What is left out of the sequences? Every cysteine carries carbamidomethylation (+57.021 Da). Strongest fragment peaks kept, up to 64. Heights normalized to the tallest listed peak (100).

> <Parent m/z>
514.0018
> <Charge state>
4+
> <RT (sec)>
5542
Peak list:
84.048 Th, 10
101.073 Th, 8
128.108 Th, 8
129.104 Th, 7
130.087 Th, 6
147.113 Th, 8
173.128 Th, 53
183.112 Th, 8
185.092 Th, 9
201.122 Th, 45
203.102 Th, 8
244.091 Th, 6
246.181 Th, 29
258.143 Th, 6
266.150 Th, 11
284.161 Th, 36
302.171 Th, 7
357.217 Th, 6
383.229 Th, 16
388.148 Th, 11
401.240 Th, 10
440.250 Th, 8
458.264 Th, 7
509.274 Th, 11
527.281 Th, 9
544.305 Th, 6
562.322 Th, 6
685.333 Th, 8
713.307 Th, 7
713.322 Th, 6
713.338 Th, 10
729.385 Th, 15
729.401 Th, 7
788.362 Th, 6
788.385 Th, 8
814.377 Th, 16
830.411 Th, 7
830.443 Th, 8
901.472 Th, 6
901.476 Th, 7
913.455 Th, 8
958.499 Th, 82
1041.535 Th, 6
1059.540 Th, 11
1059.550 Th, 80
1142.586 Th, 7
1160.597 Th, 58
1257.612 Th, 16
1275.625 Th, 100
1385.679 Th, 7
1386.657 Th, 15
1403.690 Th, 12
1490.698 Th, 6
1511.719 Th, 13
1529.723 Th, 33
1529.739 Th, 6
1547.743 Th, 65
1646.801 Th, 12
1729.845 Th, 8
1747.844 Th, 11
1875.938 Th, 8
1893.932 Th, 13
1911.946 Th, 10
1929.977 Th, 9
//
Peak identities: nothing assigned
Proposed peptide: none found

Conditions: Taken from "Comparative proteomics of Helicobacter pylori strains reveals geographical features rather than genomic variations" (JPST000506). Peptides were generated by digestion with trypsin.